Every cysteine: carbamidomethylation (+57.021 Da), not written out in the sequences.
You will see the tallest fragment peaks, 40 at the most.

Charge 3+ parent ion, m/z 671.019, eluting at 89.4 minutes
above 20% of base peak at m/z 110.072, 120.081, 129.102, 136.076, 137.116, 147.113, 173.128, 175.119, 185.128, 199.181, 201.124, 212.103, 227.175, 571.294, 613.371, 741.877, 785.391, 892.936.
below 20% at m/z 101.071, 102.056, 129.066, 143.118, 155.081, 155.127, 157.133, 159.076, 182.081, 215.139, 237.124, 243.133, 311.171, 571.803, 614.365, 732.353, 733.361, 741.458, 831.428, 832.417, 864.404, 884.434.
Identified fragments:
* 175.12 = y1 +R
* 613.37 = y5
* 741.46 = y6 +K
* 741.88 = y12^2
* 785.39 = y13^2 +S
* 892.94 = y16^2 +GSA
* 227.18 = b2 +IL
* 884.43 = b9
* 733.36 = y12-NH3^2
* 199.18 = a2
* 101.07 = imm(Q)
* 102.06 = imm(E)
Putative peptide: ILGSASPEEEQEKPILDR
Confidence in the match: strong
Next best: none
Modified residues: none; Share of listed intensity explained: 38%; Cleavages seen: 7 of 17; Measured neutral mass: 2010.035 Da; Residues the ladder does not order: G3-A5, P7-E9, E10-E12, P14-D17

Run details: The sample material stems from Homo sapiens. Recorded for this sample: material: formalin-fixed paraffin-embedded tumor tissue; clinical group: diffuse large B-cell lymphoma; mixed: patient tumor and super-SILAC cell line standard; extract: tryptic peptides, strong anion exchange fractionation. The digest was prepared with trypsin. Note that fragmentation was by HCD.